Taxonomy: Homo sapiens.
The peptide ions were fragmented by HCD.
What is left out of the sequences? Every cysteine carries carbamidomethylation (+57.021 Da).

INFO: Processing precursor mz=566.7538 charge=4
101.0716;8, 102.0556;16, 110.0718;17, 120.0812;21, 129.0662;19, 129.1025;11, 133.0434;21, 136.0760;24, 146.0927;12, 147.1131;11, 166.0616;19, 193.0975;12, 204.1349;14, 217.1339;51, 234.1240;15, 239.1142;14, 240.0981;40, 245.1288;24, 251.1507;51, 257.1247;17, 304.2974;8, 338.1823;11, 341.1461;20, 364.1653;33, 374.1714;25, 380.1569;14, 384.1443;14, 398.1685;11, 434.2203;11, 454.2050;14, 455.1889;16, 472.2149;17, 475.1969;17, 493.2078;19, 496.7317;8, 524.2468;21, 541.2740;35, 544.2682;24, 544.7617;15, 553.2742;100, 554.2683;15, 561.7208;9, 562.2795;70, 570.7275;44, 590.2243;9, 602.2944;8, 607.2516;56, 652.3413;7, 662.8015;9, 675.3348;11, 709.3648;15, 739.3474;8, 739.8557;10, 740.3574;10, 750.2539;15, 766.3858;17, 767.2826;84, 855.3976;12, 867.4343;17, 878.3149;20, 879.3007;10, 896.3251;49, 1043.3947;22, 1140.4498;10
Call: (+42.01)-HHRIHSGEKPFECNECGK
Match confidence: 0.90
Mass error: -6.6 ppm
Share of listed intensity explained: 42%
Bonds covered: 10 of 17
Protein match: Zinc finger protein 12 (ZNF12, P17014)
Position in protein: 623-640
Annotation:
  147.1131 y1 +K
  204.1349 y2 +G
  364.1653 y3 +C
  493.2078 y4 +E
  607.2516 y5 +N
  767.2826 y6 +C
  384.1443 y6^2+
  896.3251 y7 +E
  1043.3947 y8 +F
  1140.4498 y9 +P
  570.7275 y9^2+
  867.4343 b7
  434.2203 b7^2+
  129.1025 y1-H2O
  475.1969 y4-H2O
  590.2243 y5-NH3
  750.2539 y6-NH3
  878.3149 y7-H2O
  879.3007 y7-NH3
  561.7208 y9-H2O^2+
  338.1823 internal IHS
  374.1714 internal PFE
  102.0556 imm(E)
  110.0718 imm(H)
  120.0812 imm(F)
  133.0434 imm(C(cam))